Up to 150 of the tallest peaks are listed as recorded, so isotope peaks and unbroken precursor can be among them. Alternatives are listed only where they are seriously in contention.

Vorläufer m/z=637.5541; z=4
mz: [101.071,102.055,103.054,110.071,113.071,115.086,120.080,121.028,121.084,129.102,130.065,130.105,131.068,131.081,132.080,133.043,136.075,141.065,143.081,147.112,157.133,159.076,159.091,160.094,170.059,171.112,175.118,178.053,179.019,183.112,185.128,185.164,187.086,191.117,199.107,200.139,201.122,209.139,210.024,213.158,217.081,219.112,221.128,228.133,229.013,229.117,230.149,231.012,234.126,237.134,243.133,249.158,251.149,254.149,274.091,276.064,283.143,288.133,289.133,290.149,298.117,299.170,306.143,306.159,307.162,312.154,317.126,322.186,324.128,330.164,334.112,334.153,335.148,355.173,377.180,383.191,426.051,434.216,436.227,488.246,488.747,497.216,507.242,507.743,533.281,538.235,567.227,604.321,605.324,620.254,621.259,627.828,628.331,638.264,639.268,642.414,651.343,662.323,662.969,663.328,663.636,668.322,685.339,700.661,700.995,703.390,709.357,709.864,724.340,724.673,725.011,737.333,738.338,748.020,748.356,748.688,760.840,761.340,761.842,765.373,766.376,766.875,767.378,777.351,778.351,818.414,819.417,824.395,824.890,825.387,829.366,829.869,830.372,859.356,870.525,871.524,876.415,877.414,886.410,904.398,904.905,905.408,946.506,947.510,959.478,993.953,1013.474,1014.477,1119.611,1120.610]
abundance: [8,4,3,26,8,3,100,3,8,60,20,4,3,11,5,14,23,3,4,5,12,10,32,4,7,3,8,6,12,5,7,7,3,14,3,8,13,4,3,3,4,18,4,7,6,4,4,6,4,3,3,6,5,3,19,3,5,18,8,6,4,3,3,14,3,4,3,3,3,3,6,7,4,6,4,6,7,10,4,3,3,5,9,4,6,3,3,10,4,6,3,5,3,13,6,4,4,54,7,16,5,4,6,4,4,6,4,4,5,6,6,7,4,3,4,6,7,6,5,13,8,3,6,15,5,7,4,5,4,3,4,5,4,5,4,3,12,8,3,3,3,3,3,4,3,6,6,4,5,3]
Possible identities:
1) GTFAALSELHC[Trioxidation]DKLHVDPENFR (0.90)
Elemental formula: C110H167N31O37S
Error: +0.5 ppm
Intensity explained: 39%
Peaks accounted for:
102.055 imm. E
110.071 imm. H
120.080 imm. F
121.084 imm. F 13C
131.081 a2
141.065 b2-H2O
159.076 b2
175.118 y1
283.143 y4^2
288.133 b3-H2O
290.149 int(FAA)
306.143 b3
312.154 int(VDP)
322.186 y2
330.164 int(LSE)
377.180 b4
436.227 y3
507.242 y8^2
507.743 y8^2 13C
627.828 y10^2
628.331 y10^2 13C
662.323 y5
662.969 y16^3
663.328 y5 13C
685.339 y11^2
700.661 y17^3
700.995 y17^3 13C
724.340 y18^3
724.673 y18^3 13C
725.011 y18^3 13C2
748.020 y19^3
748.356 y19^3 13C
748.688 y19^3 13C2
760.840 y12^2
761.340 y12^2 13C
761.842 y12^2 13C2
777.351 y6
778.351 y6 13C
829.366 y13^2
829.869 y13^2 13C
830.372 y13^2 13C2
876.415 y7
877.414 y7 13C
993.953 y16^2
1013.474 y8
1014.477 y8 13C

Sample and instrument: The sample comes from Equus caballus. 50 µg of each product digested by modified FASP (3K MWCO filter, DTT reduction, iodoacetamide alkylation) with trypsin or GluC for 16 h, C18 ZipTip desalting; LC-MS/MS on Q Exactive. Recorded for this sample: material: pregnant mare serum gonadotropin product; product: company A. The enzyme used for digestion was trypsin. These spectra were measured on Q Exactive.